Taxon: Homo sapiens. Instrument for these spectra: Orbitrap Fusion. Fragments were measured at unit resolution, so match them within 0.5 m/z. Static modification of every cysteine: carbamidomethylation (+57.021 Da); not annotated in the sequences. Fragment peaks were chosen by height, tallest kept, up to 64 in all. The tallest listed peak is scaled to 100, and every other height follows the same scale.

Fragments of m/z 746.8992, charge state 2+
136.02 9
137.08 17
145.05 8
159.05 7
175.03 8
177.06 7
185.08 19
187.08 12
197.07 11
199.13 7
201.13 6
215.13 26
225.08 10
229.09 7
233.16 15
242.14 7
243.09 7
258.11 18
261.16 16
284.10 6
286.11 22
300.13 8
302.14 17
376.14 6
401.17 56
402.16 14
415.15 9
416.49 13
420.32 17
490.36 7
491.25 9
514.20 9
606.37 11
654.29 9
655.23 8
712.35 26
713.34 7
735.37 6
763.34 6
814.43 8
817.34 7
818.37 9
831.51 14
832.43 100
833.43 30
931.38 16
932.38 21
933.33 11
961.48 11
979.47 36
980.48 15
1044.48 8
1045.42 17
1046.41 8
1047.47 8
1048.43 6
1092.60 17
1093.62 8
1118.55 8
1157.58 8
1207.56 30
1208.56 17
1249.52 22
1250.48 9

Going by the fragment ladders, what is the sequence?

Precursor: m/z 746.8992; charge: 2+; neutral mass: 1491.784 Da.

y fragments, read from the C-terminus, starting with one water and one proton (19.018):
y? 185.08: +166.06 = an open gap
y? 284.10: +99.02 = V
y? 420.32: +136.22 = an open gap
y? 606.37: +186.05 = perhaps W, or A + D, or E + G, or S + V (order unknown)
y? 735.37: +129.00 = E
y? 832.43: +97.06 = P
y? 979.47: +147.04 = F
y? 1092.60: +113.13 = L/I
y? 1207.56: +114.96 = D
Taking the last y ion from MH+ leaves 285.23 = perhaps E + R, or V + W (order unknown)

Here is the b series, read from the N-terminus and starting from a proton (1.007):
b2 286.11: +285.10 = perhaps E + R, or V + W (order unknown)
b3 401.17: +115.06 = D
b4 514.20: +113.03 = L/I

These steps get as far as [gap 285.10]DLFPE[gap 186.05][gap 136.22]V[gap 166.06], leaving the gaps open. I and L are not distinguished.

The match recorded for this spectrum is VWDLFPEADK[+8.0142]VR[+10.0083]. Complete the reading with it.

VW weighs 285.148, for the gap of 285.10.
AD weighs 186.064, for the gap of 186.05.
K[+8.0142] weighs 136.109, for the gap of 136.22.
R[+10.0083] weighs 166.109, for the gap of 166.06.
Total: 1491.784 Da calculated, 1491.784 Da from the precursor.

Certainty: 0.99
Peak labels: 185.08 (y1) | 284.10 (y2) | 420.32 (y3) | 606.37 (y5) | 735.37 (y6) | 832.43 (y7) | 979.47 (y8) | 490.36 (y8²⁺) | 1092.60 (y9) | 1207.56 (y10) | 286.11 (b2) | 401.17 (b3) | 514.20 (b4) | 814.43 (y7-H2O) | 961.48 (y8-H2O) | 258.11 (a2) | 1045.42 (a9) | 159.05 (imm. W) | 402.16 (b3 13C) | 833.43 (y7 13C) | 980.48 (y8 13C) | 1093.62 (y9 13C) | 1208.56 (y10 13C)